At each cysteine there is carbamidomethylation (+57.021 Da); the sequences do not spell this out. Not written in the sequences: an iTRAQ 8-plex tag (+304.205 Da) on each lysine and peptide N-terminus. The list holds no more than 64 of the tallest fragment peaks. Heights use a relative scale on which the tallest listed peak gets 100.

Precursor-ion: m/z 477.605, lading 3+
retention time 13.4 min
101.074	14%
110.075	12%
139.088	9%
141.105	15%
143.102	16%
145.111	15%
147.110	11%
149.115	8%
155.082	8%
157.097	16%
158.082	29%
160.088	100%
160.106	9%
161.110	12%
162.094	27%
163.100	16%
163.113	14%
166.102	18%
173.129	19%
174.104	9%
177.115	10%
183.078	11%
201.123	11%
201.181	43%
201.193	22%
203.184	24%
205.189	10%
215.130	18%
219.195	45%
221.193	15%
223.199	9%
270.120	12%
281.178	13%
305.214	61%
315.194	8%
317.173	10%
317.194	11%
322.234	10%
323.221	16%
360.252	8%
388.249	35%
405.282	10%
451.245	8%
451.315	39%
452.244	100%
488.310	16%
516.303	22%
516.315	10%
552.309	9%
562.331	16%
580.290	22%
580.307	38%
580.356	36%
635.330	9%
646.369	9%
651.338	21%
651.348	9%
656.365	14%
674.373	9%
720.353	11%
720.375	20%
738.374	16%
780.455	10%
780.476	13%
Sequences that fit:
- M[Oxidation]QASIEK [very strong, 99%]
Mods: oxidation on M1
Monoisotopic mass: 1429.8060 Da
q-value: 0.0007
Measured neutral mass: 1429.793 Da
Residues whose order the peaks leave open: none
Fragment assignments: 451.32 y(1), 580.36 y(2), 780.48 y(4), 452.24 b(1), 580.31 b(2), 651.35 b(3), 738.37 b(4), 516.30 b(2)-CH4SO, 674.37 b(4)-CH4SO, 720.38 b(4)-H2O, 552.31 a(2), 305.21 cleaved tag

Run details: Origin (species): Mus musculus. Experimental condition: material: cultured fibroblast cells; time: 24 h treatment; medium: DMEM with 10% fetal bovine serum; mixed in run: normal NIH-3T3 and Ras-transformed NIH-3T3 cells treated with vehicle (DMSO), geldanamycin, PU-H71 or pochoxime A. Enzyme used for proteolysis: trypsin. Which instrument? TripleTOF 5600.